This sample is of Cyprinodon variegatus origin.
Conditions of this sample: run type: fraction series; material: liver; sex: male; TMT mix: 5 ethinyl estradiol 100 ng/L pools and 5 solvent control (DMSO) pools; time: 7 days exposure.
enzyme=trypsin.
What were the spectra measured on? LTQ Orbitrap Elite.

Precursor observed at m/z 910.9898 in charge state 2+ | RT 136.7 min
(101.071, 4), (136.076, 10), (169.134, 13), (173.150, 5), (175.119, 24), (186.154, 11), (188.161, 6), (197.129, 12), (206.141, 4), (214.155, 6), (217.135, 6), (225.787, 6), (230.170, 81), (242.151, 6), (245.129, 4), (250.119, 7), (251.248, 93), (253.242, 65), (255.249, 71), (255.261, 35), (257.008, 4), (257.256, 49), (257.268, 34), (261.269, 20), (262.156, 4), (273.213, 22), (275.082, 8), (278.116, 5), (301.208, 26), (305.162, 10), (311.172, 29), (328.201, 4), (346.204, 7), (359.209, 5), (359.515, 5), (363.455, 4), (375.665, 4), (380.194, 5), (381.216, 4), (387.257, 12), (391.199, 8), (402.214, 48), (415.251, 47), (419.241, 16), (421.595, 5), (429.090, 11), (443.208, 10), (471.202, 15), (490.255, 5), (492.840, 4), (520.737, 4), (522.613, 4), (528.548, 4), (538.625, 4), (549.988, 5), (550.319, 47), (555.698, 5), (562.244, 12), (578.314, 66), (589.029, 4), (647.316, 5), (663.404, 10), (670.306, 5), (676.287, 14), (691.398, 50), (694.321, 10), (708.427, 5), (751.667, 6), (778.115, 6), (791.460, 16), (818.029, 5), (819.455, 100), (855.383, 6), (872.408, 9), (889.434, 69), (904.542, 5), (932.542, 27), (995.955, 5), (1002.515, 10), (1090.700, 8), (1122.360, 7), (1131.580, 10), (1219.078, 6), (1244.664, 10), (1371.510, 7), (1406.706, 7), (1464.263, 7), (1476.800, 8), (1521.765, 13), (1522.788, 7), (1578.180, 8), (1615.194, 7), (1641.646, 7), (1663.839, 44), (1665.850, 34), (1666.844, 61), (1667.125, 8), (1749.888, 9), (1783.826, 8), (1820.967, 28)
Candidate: (tmt)-ANYLQIPVNC(cam)PFR - 99%
Modifications: a TMT 6/10/11-plex tag on the N-terminus and carbamidomethylation on C10
Formula: C80[13C]4H130N21[15N]O21S
Error: +2.4 ppm
Share of listed intensity explained: 47%
Bonds covered: 8 of 12
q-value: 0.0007
Source protein: Catalase (A0A3Q2EEA2)
Location: 368-380
Measured neutral mass: 1819.965 Da
Peptide ends: one end was not made by the enzyme
Order taken from the database: P7-C10, P11-F12
Peak identities:
Imm-Q: 101.071
Imm-Y: 136.076
y1: 175.119
whole tag: 230.170
a1: 273.213
b1: 301.208
y2-NH3: 305.162
int. PVN: 311.172
a2: 387.257
int. NYL: 391.199
y3-NH3: 402.214
b2: 415.251
y3: 419.241
int. PVNC(cam): 471.202
a3: 550.319
y4-NH3: 562.244
b3: 578.314
a4: 663.404
y5-NH3: 676.287
b4: 691.398
a5: 791.460
b5: 819.455
y7-NH3: 872.408
y7: 889.434
a6: 904.542
b6: 932.542
y8: 1002.515
precursor: 1820.967